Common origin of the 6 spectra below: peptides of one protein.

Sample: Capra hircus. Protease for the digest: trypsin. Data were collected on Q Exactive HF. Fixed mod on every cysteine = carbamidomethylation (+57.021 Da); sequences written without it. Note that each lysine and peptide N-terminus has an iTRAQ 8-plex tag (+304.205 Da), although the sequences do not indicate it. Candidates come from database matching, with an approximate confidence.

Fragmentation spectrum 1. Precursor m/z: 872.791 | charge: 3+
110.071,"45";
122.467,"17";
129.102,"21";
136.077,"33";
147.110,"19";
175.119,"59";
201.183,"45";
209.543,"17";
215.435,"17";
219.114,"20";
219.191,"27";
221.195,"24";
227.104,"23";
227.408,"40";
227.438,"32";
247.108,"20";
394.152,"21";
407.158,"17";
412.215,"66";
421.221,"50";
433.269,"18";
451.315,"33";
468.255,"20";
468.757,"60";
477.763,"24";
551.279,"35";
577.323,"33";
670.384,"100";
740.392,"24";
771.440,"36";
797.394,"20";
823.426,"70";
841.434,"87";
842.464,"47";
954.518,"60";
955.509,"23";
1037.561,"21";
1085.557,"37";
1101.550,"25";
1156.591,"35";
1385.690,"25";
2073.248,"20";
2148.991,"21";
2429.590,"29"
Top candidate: GAGSYTIM[Oxidation]VLFADQATPTSPIR (near certain, 99%)
Assigned peaks:
  136.077 Y immonium
  175.119 y1
  219.114 int FA
  433.269 b2
  577.323 b4
  670.384 y6
  740.392 b5
  771.440 y7
  823.426 b6-H2O
  841.434 b6
  842.464 y8
  954.518 b7
  1037.561 b8-CH4SO
  1085.557 y10
  1101.550 b8
  1156.591 y11

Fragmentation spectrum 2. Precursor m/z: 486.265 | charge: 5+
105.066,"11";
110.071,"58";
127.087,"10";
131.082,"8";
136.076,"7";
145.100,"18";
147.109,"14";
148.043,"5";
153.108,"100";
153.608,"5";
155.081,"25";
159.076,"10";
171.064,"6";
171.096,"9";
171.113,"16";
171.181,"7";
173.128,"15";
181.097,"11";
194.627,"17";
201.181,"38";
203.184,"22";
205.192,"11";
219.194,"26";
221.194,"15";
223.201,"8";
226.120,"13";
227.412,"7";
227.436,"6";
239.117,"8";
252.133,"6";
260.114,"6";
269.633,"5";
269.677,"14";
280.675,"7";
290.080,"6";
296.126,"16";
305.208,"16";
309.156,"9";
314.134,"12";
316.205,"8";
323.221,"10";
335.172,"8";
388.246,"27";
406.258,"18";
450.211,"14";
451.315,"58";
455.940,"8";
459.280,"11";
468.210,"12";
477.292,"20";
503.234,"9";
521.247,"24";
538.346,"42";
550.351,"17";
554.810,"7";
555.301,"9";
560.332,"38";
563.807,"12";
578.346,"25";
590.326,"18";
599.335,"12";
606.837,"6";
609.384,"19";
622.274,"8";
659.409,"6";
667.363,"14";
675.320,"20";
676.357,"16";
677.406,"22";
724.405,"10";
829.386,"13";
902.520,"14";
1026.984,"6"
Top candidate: TATVPQHSAPGPGPTDASK (near certain, 99%)
Assigned peaks:
  110.071 H immonium
  127.087 int PG-CO
  155.081 int PG
  159.076 int SA
  252.133 int PGP
  269.677 y2²⁺
  305.208 intact tag
  309.156 int PGPG
  314.134 int PTD
  406.258 b1
  451.315 y1
  459.280 b2-H2O
  477.292 b2
  521.247 int PQHSA
  538.346 y2
  550.351 a3
  555.301 b8-NH3²⁺
  560.332 b3-H2O
  563.807 b8²⁺
  578.346 b3
  590.326 b9-H2O²⁺
  609.384 y3
  667.363 b11-H2O²⁺
  676.357 b11²⁺
  677.406 b4
  724.405 y4
  902.520 b6

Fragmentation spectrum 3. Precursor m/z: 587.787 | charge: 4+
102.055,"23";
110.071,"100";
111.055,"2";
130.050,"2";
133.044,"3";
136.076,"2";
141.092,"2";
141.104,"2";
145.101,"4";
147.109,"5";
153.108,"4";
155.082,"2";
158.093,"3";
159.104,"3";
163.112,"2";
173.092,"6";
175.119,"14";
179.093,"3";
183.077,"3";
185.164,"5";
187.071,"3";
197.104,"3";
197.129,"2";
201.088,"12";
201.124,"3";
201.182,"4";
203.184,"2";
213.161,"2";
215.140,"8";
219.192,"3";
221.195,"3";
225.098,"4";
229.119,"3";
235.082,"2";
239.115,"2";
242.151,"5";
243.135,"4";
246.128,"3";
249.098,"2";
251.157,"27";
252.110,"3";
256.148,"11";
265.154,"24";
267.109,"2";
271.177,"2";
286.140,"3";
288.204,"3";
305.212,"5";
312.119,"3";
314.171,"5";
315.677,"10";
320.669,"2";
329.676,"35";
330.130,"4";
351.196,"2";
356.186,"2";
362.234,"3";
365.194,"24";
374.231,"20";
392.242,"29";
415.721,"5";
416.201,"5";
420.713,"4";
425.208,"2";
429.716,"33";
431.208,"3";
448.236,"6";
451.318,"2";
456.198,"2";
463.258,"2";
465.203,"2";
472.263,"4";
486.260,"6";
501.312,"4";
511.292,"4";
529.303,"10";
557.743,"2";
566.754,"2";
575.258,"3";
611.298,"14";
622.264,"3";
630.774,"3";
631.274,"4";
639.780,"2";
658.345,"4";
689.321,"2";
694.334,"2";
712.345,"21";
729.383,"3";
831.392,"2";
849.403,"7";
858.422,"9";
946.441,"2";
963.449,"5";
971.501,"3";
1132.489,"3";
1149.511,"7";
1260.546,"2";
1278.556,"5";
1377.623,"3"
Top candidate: SHEAEIVEGENHTYCIR (near certain, 99%)
Assigned peaks:
  102.055 E immonium
  110.071 H immonium
  133.044 C(cam) immonium
  136.076 Y immonium
  158.093 y1-NH3
  173.092 int EA-CO
  175.119 y1
  183.077 int EA-H2O
  185.164 int IV-CO
  187.071 int EG
  201.088 int EA
  201.124 int VE-CO
  213.161 int IV
  215.140 int EI-CO
  229.119 int VE
  239.115 int HT
  243.135 int EI
  249.098 int HE-H2O
  252.110 int NH
  256.148 b2-H2O²⁺
  265.154 b2²⁺
  267.109 int HE
  271.177 y2-NH3
  286.140 int VEG
  288.204 y2
  305.212 intact tag
  312.119 int EAE-H2O
  314.171 int AEI
  320.669 b3-H2O²⁺
  329.676 b3²⁺
  330.130 int EAE
  356.186 b4-H2O²⁺
  365.194 b4²⁺
  392.242 b1
  416.201 y6-H2O²⁺
  420.713 b5-H2O²⁺
  425.208 y6²⁺
  429.716 b5²⁺
  431.208 y3-NH3
  448.236 y3
  486.260 b6²⁺
  501.312 a2
  511.292 b2-H2O
  529.303 b2
  566.754 y9-NH3²⁺
  575.258 y9²⁺
  611.298 y4
  630.774 y10-H2O²⁺
  631.274 y10-NH3²⁺
  639.780 y10²⁺
  658.345 b3
  689.321 y11²⁺
  694.334 y5-H2O
  712.345 y5
  729.383 b4
  831.392 y6-H2O
  849.403 y6
  858.422 b5
  963.449 y7
  971.501 b6
  1132.489 y9-NH3
  1149.511 y9
  1260.546 y10-H2O
  1278.556 y10
  1377.623 y11

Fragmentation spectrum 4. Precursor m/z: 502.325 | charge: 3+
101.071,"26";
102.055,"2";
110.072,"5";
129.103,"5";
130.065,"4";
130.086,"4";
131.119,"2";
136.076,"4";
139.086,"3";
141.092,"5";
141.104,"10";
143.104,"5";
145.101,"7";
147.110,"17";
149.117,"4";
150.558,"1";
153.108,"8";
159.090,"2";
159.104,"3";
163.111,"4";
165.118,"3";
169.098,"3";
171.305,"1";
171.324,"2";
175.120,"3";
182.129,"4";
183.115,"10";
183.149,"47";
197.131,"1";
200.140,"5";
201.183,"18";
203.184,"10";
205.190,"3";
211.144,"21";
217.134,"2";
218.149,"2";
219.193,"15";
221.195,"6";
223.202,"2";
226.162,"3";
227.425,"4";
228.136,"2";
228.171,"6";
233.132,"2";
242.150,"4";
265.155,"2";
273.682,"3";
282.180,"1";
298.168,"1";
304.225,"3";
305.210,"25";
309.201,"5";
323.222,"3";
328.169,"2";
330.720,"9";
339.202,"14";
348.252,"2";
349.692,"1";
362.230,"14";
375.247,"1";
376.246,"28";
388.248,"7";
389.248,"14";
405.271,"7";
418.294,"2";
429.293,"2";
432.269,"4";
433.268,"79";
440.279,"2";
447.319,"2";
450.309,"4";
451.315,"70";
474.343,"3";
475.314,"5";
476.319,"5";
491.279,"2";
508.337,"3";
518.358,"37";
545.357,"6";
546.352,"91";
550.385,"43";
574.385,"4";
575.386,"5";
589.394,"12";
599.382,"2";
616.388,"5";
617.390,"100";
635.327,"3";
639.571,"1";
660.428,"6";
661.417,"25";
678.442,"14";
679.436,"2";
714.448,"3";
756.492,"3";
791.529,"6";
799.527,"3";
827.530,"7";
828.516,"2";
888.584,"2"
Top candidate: AGLAPLQVK (near certain, 99%)
Assigned peaks:
  101.071 Q immonium
  169.098 int AP
  183.149 int PL-CO
  211.144 int PL
  226.162 y1²⁺
  242.150 int LQ
  282.180 int LAP
  305.210 intact tag
  339.202 int PLQ
  348.252 a1
  376.246 b1
  405.271 a2
  433.268 b2
  451.315 y1
  518.358 a3
  546.352 b3
  550.385 y2
  589.394 a4
  599.382 b4-H2O
  617.390 b4
  660.428 y3-H2O
  661.417 y3-NH3
  678.442 y3
  714.448 b5
  791.529 y4
  799.527 a6
  827.530 b6
  888.584 y5

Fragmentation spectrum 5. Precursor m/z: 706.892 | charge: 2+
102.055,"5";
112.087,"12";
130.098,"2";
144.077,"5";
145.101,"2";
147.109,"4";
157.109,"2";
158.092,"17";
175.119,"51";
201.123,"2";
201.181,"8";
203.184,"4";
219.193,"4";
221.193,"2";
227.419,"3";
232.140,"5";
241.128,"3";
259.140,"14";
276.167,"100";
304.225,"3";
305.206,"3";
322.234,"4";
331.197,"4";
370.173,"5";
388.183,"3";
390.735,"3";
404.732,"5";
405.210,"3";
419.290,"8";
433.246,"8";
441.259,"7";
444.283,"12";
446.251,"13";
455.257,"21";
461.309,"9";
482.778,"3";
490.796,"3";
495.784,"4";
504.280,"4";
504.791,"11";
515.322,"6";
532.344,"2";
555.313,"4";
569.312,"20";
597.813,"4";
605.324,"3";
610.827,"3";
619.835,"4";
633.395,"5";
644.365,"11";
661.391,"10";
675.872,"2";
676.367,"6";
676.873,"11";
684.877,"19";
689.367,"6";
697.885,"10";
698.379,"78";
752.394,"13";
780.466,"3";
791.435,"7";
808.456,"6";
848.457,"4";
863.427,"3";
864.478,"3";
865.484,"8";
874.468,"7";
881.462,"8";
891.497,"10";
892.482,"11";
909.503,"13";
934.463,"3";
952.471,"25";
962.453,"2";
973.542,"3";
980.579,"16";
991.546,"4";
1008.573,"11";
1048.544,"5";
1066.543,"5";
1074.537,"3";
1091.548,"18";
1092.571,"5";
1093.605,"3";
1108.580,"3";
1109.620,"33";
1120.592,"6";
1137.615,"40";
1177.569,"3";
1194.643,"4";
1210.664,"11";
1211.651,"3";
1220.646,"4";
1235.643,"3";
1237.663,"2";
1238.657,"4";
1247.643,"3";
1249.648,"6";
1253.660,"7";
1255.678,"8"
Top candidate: RAEFTVETR (near certain, 99%)
Assigned peaks:
  102.055 E immonium
  112.087 R-NH3 immonium
  157.109 y1-H2O
  158.092 y1-NH3
  175.119 y1
  201.123 int TV
  259.140 y2-NH3
  276.167 y2
  388.183 y3-NH3
  404.732 b4²⁺
  405.210 y3
  446.251 b5-H2O²⁺
  455.257 b5²⁺
  461.309 b1
  495.784 b6-H2O²⁺
  504.280 y4
  504.791 b6²⁺
  515.322 b2-NH3
  532.344 b2
  569.312 b7²⁺
  605.324 y5
  610.827 b8-H2O²⁺
  619.835 b8²⁺
  633.395 a3
  644.365 b3-NH3
  661.391 b3
  697.885 p-H2O²⁺
  698.379 p-NH3²⁺
  752.394 y6
  780.466 a4
  791.435 b4-NH3
  808.456 b4
  863.427 y7-H2O
  891.497 b5-H2O
  892.482 b5-NH3
  909.503 b5
  934.463 y8-H2O
  952.471 y8
  980.579 a6
  991.546 b6-NH3
  1008.573 b6
  1109.620 a7
  1120.592 b7-NH3
  1137.615 b7
  1210.664 a8
  1220.646 b8-H2O
  1238.657 b8

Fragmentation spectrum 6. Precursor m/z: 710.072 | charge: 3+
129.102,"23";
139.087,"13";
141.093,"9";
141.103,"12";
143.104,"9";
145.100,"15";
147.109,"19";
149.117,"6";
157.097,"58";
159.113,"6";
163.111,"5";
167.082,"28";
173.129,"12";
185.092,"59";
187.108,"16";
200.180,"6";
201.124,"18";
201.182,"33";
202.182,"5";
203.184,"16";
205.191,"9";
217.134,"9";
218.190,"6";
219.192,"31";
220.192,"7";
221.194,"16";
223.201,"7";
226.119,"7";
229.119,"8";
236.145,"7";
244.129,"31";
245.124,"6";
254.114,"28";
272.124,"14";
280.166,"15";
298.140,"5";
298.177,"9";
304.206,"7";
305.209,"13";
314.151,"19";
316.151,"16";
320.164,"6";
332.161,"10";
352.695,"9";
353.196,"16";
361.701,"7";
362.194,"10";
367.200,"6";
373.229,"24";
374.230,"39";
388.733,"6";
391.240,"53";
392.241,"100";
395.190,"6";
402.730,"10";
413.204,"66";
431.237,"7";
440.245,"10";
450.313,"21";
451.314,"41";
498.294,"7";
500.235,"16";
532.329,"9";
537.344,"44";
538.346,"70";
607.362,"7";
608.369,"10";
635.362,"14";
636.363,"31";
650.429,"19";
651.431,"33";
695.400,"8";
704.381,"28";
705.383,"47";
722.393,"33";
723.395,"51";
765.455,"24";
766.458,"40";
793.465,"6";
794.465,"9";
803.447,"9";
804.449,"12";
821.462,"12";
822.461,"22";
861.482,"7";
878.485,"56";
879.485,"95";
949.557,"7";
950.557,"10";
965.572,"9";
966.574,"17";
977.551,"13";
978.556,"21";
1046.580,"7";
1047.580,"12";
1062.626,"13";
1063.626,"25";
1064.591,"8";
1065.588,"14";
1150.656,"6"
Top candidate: SPFSVGVSPSLDLSK (near certain, 99%)
Assigned peaks:
  226.119 int SVG-H2O
  244.129 int SVG
  254.114 int SPS-H2O
  272.124 int SPS
  280.166 int PSL-H2O
  298.140 int SLD-H2O
  298.177 int PSL
  305.209 intact tag
  314.151 int PFS-H2O
  316.151 int SLD
  332.161 int PFS
  392.241 b1
  413.204 int PSLD
  451.314 y1
  538.346 y2
  608.369 a3
  636.363 b3
  651.431 y3
  695.400 a4
  705.383 b4-H2O
  723.395 b4
  766.458 y4
  794.465 a5
  804.449 b5-H2O
  822.461 b5
  861.482 b6-H2O
  879.485 b6
  949.557 y6-NH3
  950.557 a7
  966.574 y6
  978.556 b7
  1047.580 b8-H2O
  1063.626 y7
  1065.588 b8
  1150.656 y8

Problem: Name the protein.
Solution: Filamin A (FLNA, A0A452E7C9).